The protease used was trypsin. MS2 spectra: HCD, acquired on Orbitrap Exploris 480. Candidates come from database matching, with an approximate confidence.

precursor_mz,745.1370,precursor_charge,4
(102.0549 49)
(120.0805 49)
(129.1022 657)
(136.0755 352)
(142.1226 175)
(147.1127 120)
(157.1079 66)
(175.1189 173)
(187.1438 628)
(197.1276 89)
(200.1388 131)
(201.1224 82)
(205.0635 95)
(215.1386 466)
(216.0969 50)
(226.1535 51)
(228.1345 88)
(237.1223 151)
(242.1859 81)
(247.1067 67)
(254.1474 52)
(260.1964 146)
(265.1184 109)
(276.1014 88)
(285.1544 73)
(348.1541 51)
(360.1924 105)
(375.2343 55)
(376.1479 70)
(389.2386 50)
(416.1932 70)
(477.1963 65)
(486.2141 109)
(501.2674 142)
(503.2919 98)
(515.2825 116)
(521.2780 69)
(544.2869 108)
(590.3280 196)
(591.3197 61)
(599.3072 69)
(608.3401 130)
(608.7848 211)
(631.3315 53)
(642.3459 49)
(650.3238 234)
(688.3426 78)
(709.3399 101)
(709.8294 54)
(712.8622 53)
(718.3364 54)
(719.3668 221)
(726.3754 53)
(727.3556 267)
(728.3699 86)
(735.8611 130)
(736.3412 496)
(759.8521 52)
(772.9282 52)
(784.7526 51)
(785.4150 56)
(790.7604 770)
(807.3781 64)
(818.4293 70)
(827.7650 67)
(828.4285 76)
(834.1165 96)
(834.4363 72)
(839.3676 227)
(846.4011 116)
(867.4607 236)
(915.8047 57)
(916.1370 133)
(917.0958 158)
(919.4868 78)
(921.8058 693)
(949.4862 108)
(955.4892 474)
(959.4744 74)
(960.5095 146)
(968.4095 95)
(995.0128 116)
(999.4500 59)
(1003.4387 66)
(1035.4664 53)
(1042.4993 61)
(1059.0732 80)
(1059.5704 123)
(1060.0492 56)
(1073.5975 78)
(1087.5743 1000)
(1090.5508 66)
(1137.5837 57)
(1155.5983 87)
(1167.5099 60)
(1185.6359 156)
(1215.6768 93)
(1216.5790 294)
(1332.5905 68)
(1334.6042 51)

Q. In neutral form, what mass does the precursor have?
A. M = (m/z − 1.00728) × 4 = 2976.519 Da.

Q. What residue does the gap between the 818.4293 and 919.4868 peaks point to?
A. For a gap of 101.0575, the match is threonine (T), with residue mass 101.0477.

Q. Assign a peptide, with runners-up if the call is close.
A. ITYTEPGVKGDTATNTLKPATVESGATVR 90%

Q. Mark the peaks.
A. 175.1189 y1, 375.2343 y3, 503.2919 y5, 590.3280 y6, 719.3668 y7, 360.1924 y7++, 818.4293 y8, 919.4868 y9, 1087.5743 y11, 544.2869 y11++, 1215.6768 y12, 608.3401 y12++, 515.2825 y15+++, 995.0128 y20++, 1059.0732 y21++, 1185.6359 y24++, 790.7604 y24+++, 867.4607 y26+++, 921.8058 y27+++, 955.4892 y28+++, 215.1386 b2, 157.1079 y1-H2O, 197.1276 b2-H2O, 709.3399 b14-NH3++, 187.1438 a2, 201.1224 TV internal, 216.0969 TN internal, 226.1535 KP internal, 237.1223 TY-CO internal, 242.1859 LK internal, 247.1067 TY-H2O internal, 254.1474 PGV internal, 265.1184 TY internal, 102.0549 E immonium, 136.0755 Y immonium, 1059.5704 y21++ isotope
Looks chimeric with: RFGESFDEAQFR (2+), giving 650.3238 y5, 839.3676 b7, 968.4095 b8, 999.4500 y8, 1167.5099 b10, 1332.5905 y11